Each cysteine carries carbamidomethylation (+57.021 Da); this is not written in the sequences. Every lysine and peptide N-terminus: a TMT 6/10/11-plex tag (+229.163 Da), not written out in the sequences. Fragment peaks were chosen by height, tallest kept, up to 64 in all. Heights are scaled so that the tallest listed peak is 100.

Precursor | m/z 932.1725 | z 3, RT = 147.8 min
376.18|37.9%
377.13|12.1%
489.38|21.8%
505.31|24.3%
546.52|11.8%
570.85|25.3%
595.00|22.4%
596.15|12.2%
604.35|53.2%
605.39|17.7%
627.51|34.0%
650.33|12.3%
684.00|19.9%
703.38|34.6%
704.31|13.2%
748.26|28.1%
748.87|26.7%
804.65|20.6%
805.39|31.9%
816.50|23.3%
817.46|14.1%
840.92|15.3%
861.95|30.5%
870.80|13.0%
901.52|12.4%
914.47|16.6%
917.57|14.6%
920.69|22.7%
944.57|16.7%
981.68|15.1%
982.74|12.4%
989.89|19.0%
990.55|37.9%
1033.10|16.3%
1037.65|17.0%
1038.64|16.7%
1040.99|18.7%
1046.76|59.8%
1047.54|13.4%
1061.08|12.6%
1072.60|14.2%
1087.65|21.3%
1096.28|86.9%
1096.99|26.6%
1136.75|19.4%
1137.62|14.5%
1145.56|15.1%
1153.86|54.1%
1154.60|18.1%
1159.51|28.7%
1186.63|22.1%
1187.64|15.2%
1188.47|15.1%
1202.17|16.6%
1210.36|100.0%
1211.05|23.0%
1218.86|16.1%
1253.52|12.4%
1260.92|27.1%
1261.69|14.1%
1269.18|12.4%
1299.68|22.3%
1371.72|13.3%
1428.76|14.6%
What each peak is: y1+ +K 376.18, y2+ +L 489.38, y3+ +D 604.35, y4+ +V 703.38, y5+ +L 816.50, y6+ +Q 944.57, y7+ +Q 1072.60, y8+ +N 1186.63, y9+ +L 1299.68, y9++ 650.33, y10+ +E 1428.76, b9++ 570.85, b10+ +I 1253.52, b10++ 627.51, b11++ +L 684.00, b12++ +E 748.26, b13++ +L 805.39, b14++ +N 861.95, b16++ +QQ 989.89, b17++ +L 1046.76, b18++ +V 1096.28, b19++ +D 1153.86, b20++ +L 1210.36, b17-H2O++ 1037.65, y1+ 13C 377.13, y3+ 13C 605.39, y4+ 13C 704.31, y5+ 13C 817.46, y8+ 13C 1187.64
Proposed peptide: N(+0.98)GGHETDAQILELNQQLVDLK (confidence 0.85); alternatively NGGHETDAQ(+0.98)ILELNQQLVDLK (confidence 0.05)
These differ only in where the modification sits.
Theoretical neutral mass: 2793.4914 Da | Share of listed intensity explained: 58% | Backbone bonds with an ion: 12 of 20 | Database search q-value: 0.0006 | Protein: Microtubule-associated protein RP/EB family member 3 (MAPRE3, Q9UPY8) | Residues: 193-213 | Neutral mass: 2793.496 Da

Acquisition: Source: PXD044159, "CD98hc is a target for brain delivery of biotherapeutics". Biological source: Homo sapiens. Proteins were cut into peptides with trypsin. The mass spectrometer used was Orbitrap Fusion, with CID as the fragmentation method. Expect fragment mass errors of up to 0.5 m/z.